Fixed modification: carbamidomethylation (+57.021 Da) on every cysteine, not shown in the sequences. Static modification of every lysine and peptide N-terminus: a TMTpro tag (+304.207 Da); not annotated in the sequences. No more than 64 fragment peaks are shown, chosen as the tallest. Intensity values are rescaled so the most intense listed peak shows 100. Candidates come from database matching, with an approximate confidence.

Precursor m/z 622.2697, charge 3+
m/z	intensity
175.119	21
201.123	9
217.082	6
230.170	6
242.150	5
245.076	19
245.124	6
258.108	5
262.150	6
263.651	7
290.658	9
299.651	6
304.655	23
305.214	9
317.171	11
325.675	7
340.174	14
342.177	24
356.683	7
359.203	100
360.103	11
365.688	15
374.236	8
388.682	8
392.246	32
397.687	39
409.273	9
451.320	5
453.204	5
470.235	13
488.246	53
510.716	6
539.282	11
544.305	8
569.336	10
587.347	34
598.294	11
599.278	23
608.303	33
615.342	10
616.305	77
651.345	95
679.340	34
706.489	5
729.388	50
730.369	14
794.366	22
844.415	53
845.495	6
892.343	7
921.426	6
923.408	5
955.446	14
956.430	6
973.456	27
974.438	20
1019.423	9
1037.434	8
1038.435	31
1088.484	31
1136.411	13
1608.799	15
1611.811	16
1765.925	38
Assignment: SM[Oxidation]S[Phospho]ADEDLQEPSR
Match probability: 98%
Alternatives: n/a
PTMs: oxidation on M2 and phosphorylation on S3
Formula: C65[13C]7H119N18[15N]2O33PS
Calculated mass: 1863.7882 Da
Bond coverage: 11 of 12
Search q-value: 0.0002
Source protein: Negative elongation factor E (Nelfe, P19426)
Position in protein: 113-125
Protein's organism: Mus musculus
Precursor neutral mass: 1863.787 Da
Explained peaks: 359.203 = y3, 616.305 = y5, 844.415 = y7, 488.246 = y4, 729.388 = y6, 679.340 = b4-98, 608.303 = b3-98, 392.246 = b1, 1038.435 = b7-98, 1088.484 = y9, 973.456 = y8, 342.177 = y3-17, 599.278 = y5-17, 794.366 = b5-98, 175.119 = y1, 245.076 = int(DE), 955.446 = y8-18, 470.235 = y4-18, 1136.411 = b7, 598.294 = y5-18, 360.103 = int(DED), 539.282 = b2, 305.214 = intact tag, 892.343 = b5, 356.683 = y6-17^2, 217.082 = int(DE-28), 262.150 = y2, 299.651 = y5-18^2, 245.124 = y2-17, 956.430 = y8-17, 242.150 = int(LQ), 258.108 = int(QE), 923.408 = b6-98

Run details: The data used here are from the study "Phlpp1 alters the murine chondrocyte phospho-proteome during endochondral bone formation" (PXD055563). The origin of the sample is Mus musculus. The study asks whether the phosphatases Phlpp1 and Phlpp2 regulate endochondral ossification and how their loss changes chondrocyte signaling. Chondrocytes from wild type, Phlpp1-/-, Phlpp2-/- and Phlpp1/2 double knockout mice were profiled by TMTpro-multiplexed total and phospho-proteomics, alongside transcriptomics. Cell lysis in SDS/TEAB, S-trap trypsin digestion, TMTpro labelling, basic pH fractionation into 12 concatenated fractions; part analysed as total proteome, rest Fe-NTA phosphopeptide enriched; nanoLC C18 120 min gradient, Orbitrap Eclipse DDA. Sample details: material: chondrocytes; extract: phosphopeptide enriched (Fe-NTA); fraction: 08. The protease used was trypsin.